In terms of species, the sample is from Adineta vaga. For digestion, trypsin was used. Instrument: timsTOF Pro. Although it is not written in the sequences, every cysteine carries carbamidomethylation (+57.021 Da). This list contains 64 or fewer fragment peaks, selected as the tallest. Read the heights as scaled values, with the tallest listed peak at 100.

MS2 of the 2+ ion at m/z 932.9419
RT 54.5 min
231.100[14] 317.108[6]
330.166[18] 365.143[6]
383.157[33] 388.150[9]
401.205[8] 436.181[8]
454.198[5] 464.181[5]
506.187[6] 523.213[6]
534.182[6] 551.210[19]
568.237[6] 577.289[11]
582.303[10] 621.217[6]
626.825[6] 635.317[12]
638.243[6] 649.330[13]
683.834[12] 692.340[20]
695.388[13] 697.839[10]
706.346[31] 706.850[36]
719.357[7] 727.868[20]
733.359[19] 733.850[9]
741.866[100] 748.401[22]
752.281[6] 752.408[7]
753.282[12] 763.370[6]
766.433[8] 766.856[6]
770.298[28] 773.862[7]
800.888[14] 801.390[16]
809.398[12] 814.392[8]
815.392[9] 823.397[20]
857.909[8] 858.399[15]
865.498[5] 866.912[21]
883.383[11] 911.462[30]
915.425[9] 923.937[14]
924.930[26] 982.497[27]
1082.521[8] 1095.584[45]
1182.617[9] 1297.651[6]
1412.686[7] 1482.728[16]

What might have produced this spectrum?
1) TEVAPHLYAISDNAYSN, 99%

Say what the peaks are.
231.100 is b2 | 317.108 is internal SDN | 330.166 is b3 | 365.143 is y3-H2O | 383.157 is y3 | 388.150 is internal SDNA | 401.205 is b4 | 436.181 is y4-H2O | 454.198 is y4 | 464.181 is internal DNAY | 551.210 is y5-NH3 | 568.237 is y5 | 582.303 is internal PHLYA | 635.317 is b6 | 649.330 is b12++ | 695.388 is internal PHLYAI | 697.839 is b13-NH3++ | 706.346 is b13++ | 706.850 is b13++ M+1 | 733.359 is b14-NH3++ | 741.866 is b14++ | 748.401 is b7 | 752.281 is y7-H2O | 770.298 is y7 | 814.392 is b15-H2O++ | 823.397 is b15++ | 857.909 is b16-H2O++ | 858.399 is b16-NH3++ | 866.912 is b16++ | 883.383 is y8 | 911.462 is b8 | 923.937 is precursor-H2O++ | 982.497 is b9 | 1095.584 is b10 | 1182.617 is b11 | 1297.651 is b12 | 1482.728 is b14

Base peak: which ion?
m/z 741.866 represents b14++, namely the first 14 residues (TEVAPHLYAISDNA), charge 2+.

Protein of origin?
Myosin heavy chain (EDS130_LOCUS12759, A0A814DMT6, Adineta ricciae), residues 293 to 309 (not unique: other genes encoding it, 31).

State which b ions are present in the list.
b2, b3, b4, b6, b7, b8, b9, b10, b11, b12, b13, b14, b15 and b16.

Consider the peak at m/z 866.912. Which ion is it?
m/z 866.912 is labelled b16++, which refers to the first 16 residues (TEVAPHLYAISDNAYS), charge 2+.